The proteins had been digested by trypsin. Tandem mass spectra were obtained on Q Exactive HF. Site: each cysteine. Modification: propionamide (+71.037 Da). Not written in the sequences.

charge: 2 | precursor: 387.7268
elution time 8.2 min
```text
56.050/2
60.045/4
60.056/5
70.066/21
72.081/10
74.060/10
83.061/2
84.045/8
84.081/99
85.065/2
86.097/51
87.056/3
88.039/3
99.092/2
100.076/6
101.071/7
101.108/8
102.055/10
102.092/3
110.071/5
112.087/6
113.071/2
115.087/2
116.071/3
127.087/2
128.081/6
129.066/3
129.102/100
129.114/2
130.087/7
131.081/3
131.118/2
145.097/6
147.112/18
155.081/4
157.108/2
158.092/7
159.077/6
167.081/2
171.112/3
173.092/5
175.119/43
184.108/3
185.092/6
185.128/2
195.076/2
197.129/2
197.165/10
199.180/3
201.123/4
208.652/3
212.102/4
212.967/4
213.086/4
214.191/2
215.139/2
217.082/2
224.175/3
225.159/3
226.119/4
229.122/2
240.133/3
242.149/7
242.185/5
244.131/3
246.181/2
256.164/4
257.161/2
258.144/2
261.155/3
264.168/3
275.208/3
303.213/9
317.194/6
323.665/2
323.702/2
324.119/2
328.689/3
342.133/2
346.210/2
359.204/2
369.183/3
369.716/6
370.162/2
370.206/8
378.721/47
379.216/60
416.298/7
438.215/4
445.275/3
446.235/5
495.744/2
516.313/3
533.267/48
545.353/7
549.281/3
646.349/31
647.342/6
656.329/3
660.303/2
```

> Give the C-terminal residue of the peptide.
That is arginine (R).

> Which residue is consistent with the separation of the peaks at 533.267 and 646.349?
Gap of 113.082 observed, consistent with residue mass 113.084 for leucine or isoleucine (L/I).

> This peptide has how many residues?
A total of 7 residues.

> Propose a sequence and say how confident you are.
1) KLSEAAR 0.95

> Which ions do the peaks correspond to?
m/z 84.081: immonium K-17
m/z 379.216: precursor-17^2+
m/z 86.097: immonium L/I
m/z 533.267: y5
m/z 378.721: precursor-18^2+
m/z 175.119: y1
m/z 646.349: y6
m/z 102.055: immonium E
m/z 84.045: immonium E-18
m/z 101.108: a1
m/z 158.092: y1-17
m/z 112.087: immonium R-17
m/z 317.194: y3
m/z 446.235: y4
m/z 242.185: b2
m/z 60.045: immonium S
m/z 224.175: b2-18
m/z 225.159: b2-17
m/z 129.114: immonium R
m/z 157.108: y1-18
m/z 214.191: a2

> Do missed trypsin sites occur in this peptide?
1, after K1.

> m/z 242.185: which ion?
m/z 242.185 is labelled b2, which refers to the first 2 residues (KL), charge 1+.

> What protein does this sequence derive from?
COP9 signalosome complex subunit 1 (GPS1, A0AAA9S1F3), residues 278 to 284.

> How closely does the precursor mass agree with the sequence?
The calculated m/z is 387.7271, so the error is -0.7 ppm.